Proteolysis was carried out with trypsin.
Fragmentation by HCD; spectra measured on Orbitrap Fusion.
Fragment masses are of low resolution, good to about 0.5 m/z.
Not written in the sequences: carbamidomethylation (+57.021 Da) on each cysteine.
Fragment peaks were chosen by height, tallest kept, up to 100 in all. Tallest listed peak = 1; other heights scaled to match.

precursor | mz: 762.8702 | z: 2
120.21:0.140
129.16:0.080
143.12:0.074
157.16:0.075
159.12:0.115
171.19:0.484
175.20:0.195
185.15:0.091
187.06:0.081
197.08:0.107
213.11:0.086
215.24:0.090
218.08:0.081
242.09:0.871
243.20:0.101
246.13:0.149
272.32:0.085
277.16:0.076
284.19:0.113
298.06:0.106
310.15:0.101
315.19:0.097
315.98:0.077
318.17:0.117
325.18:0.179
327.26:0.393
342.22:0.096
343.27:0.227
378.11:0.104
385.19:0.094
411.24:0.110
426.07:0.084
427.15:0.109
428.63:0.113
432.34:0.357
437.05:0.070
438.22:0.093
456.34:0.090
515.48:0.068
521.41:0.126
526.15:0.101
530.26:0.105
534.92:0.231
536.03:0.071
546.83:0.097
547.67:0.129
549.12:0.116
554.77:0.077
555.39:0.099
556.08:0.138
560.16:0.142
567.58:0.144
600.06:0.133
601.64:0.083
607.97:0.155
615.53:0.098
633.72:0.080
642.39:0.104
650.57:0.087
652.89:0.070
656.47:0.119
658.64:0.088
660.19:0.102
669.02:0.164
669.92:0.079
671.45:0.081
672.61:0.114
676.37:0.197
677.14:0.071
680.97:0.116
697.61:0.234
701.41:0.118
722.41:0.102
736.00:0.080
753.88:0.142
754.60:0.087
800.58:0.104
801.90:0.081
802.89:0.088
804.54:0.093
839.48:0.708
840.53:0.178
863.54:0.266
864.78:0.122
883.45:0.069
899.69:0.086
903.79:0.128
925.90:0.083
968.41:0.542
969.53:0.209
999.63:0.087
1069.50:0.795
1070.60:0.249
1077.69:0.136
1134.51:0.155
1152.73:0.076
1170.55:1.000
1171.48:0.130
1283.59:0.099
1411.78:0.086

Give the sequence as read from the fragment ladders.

Converting the precursor at m/z 762.8702 (2+) to neutral mass gives 1523.726 Da.

Reading from the C-terminal end, the y series starts at water plus a proton (19.018):
y1 175.20: +156.18 = R
y2 246.13: +70.93 = A
y3 432.34: +186.21 = W
y5 676.37: +244.03 = a gap consistent with D + E, or F + P, or L/I + M, or M(+15.99) + P
y6 839.48: +163.11 = Y
y7 968.41: +128.93 = E
y8 1069.50: +101.09 = T
y9 1170.55: +101.05 = T
y10 1283.59: +113.04 = L/I
y 1411.78: +128.19 = a gap consistent with K/Q, or A + G
The last y ion falls 112.95 short of MH+, which corresponds to L/I

The b ions, taken from the N-terminus, build up from a proton (1.007):
b2 171.19: +170.18 = a gap consistent with A + V, or G + L/I
b3 242.09: +70.90 = A
b5 456.34: +214.25 = a gap consistent with D + V, or L/I + T

Given the precursor mass, the b ion at 171.19 and the y ion at 1411.78 break bonds that are 57.23 apart: G

Combined: LGALTTEY[244.03]WAR. These steps give only the mass of each gap. I and L are not distinguished.

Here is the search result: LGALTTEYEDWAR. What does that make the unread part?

244.03 = ED (calculated 244.070)
Calculated mass 1523.726 Da; observed 1523.726 Da.

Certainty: high
Peak labels:
1170.55: y9
242.09: b3
1069.50: y8
839.48: y6
968.41: y7
171.19: b2
327.26: a4
432.34: y3
1070.60: y8 M+1
969.53: y7 M+1
676.37: y5
175.20: y1
840.53: y6 M+1
246.13: y2
753.88: prec-H2O 2+
1171.48: y9 M+1
159.12: Imm-W
530.26: y4-NH3
642.39: y10 2+
1283.59: y10
438.22: b5-H2O
456.34: b5
1411.78: y12
1152.73: y9-H2O
157.16: y1-H2O
143.12: a2